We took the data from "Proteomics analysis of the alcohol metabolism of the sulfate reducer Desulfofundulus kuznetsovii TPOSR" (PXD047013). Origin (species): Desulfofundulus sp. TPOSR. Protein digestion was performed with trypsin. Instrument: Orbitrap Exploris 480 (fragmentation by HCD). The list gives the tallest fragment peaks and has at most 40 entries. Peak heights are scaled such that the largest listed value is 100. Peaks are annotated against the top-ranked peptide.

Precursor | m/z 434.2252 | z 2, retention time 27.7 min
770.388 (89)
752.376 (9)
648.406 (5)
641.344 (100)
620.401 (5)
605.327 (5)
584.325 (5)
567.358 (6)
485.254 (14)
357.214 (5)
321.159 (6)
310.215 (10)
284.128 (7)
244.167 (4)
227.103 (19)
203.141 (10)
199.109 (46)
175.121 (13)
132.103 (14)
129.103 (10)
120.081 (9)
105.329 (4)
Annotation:
175.12: y1 +R
485.25: y3 +FY
584.33: y4 +V
641.34: y5 +G
770.39: y6 +E
227.10: b2 +PE
284.13: b3 +G
321.16: y2-17
752.38: y6-18
199.11: a2
120.08: Imm-F
Proposed peptide: PEGVFYR [0.99]
PTMs: none
Elemental formula: C41H58N10O11
Precursor error: +8.3 ppm
Bond coverage: 5 of 6
Peptide ends: one end was not made by the enzyme